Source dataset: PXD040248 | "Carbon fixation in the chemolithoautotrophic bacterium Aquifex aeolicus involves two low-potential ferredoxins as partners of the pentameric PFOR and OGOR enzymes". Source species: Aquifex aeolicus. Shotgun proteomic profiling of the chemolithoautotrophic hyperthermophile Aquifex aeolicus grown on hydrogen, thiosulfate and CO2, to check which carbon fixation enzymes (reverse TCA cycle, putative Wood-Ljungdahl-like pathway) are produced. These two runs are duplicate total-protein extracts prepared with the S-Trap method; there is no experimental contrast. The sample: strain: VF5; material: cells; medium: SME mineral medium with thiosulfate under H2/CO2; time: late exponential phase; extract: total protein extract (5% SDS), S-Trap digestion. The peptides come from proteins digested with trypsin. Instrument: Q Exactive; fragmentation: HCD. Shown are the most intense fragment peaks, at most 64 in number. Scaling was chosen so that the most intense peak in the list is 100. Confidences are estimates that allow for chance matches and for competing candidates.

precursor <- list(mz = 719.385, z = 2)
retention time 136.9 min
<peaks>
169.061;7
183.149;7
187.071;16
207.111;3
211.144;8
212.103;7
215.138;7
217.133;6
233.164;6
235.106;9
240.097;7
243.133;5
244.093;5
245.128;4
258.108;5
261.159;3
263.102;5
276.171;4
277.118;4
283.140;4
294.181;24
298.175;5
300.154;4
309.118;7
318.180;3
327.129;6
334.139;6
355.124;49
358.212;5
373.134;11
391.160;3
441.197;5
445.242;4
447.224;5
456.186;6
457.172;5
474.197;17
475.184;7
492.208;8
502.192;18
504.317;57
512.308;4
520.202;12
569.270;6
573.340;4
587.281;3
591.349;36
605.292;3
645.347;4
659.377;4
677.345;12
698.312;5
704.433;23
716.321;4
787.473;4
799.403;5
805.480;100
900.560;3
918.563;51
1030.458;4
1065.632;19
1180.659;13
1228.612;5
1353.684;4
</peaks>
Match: EGADFITLSPIFK (99%)
Chemical formula: C68H104N14O20; Calculated mass: 1436.7551 Da; Matched intensity: 77%; Bonds covered: 9 of 12; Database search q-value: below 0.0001; Source protein: Putative thiamine-phosphate synthase 2 (thiE2, O67378); Species: Aquifex aeolicus; Observed mass: 1436.755 Da
Ions assigned:
805.48  y7
504.32  y4
918.56  y8
355.12  b4-H2O
591.35  y5
294.18  y2
704.43  y6
1065.63  y9
502.19  b5-H2O
187.07  b2
1180.66  y10
520.20  b5
373.13  b4
235.11  int DF-CO
492.21  a5
211.14  int PI
183.15  int PI-CO
240.10  b3-H2O
215.14  int IT
169.06  b2-H2O
233.16  int FI-CO
334.14  int ADF
298.18  int LSP
263.10  int DF
358.21  int PIF
244.09  int GAD
258.11  b3
716.32  b7-H2O
276.17  y2-H2O
573.34  y5-H2O
445.24  int SPIF
787.47  y7-H2O
261.16  int FI
900.56  y8-H2O
391.16  int GADF
Likely interfering peptide: FGIEIPFPIIADHNM(+15.99)EVAK (3+, m/z 719.71): b3 318.18, b4 447.22, y9 1030.46, y12 1353.68